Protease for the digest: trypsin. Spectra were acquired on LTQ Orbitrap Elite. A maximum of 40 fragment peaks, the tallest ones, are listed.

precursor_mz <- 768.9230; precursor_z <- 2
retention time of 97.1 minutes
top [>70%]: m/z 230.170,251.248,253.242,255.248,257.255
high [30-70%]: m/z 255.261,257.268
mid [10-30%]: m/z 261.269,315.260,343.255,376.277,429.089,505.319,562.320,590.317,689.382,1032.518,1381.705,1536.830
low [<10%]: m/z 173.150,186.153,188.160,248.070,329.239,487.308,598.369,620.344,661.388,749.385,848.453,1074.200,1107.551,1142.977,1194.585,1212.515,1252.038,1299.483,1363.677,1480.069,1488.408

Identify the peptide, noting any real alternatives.
1. [+229.1629]-ISC[+57.0215]VVEDEK[+229.1629] [firm]

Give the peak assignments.
376.277 = y1+ | 505.319 = y2+ | 620.344 = y3+ | 749.385 = y4+ | 848.453 = y5+ | 1107.551 = y7+ | 1194.585 = y8+ | 343.255 = b1+ | 590.317 = b3+ | 689.382 = b4+ | 1032.518 = b7+ | 487.308 = y2-H2O+ | 315.260 = a1+ | 562.320 = a3+ | 661.388 = a4+ | 1536.830 = parent+ | 230.170 = cleaved tag

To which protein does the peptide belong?
Elongation factor 1-beta (A0A3Q2EGB0), residues 265 to 273.

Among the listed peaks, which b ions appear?
b1, b3, b4 and b7.